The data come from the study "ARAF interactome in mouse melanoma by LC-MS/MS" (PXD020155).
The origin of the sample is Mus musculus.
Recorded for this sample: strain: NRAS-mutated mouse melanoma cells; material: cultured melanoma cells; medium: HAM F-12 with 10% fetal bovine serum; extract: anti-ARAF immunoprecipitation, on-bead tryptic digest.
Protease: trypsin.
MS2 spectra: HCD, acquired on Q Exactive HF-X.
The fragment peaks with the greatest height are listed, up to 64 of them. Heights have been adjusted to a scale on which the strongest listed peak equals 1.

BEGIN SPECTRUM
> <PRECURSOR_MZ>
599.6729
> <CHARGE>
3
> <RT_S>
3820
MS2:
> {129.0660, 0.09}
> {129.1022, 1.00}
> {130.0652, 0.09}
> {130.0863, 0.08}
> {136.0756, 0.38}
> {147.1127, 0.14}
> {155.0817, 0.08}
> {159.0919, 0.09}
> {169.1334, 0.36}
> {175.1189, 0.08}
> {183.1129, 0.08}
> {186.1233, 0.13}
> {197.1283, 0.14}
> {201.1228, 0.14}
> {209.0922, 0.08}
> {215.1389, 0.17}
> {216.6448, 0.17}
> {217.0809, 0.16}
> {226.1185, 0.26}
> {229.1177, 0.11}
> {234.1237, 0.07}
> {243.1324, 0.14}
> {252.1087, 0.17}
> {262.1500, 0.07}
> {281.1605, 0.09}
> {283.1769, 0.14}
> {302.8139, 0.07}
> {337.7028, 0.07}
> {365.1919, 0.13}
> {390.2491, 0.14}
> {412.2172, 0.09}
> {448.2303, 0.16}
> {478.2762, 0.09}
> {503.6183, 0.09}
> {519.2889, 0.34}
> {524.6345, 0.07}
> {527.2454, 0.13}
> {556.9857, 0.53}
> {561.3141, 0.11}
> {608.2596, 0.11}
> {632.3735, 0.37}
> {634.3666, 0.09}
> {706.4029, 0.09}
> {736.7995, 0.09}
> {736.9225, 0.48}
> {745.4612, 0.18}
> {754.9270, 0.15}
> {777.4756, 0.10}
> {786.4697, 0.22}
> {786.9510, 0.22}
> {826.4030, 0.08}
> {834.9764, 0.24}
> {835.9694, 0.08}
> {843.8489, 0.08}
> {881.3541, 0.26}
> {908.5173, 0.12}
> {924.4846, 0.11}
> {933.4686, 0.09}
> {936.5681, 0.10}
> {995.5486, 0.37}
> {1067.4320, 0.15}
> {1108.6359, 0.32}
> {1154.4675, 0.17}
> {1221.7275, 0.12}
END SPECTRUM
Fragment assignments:
| m/z | ion |
|---|---|
| 175.1189 | y1+ +R |
| 262.1500 | y2+ +S |
| 390.2491 | y3+ +K |
| 519.2889 | y4+ +E |
| 632.3735 | y5+ +L |
| 745.4612 | y6+ +L |
| 908.5173 | y7+ +Y |
| 995.5486 | y8+ +S |
| 1108.6359 | y9+ +L |
| 1221.7275 | y10+ +I |
| 736.9225 | y13++ +GGH |
| 524.6345 | y14+++ +V |
| 834.9764 | y15++ +P |
| 556.9857 | y15+++ |
| 129.0660 | b2+ +GA |
| 226.1185 | b3+ +P |
| 252.1087 | internal GGH |
| 365.1919 | internal GGHI |
| 448.2303 | internal PVGGH |
| 561.3141 | internal PVGGHI |
| 136.0756 | immonium Y |
First choice: GAPVGGHILSYLLEKSR
Conf.: 0.99
Mods: none; Monoisotopic mass: 1795.9945 Da; Source protein: Unconventional myosin-Ic (Myo1c, Q9WTI7); Position in protein: 210-226; Taxon: Mus musculus; Precursor neutral mass: 1795.997 Da; Stretches of unproven order: G1-A2, G5-H7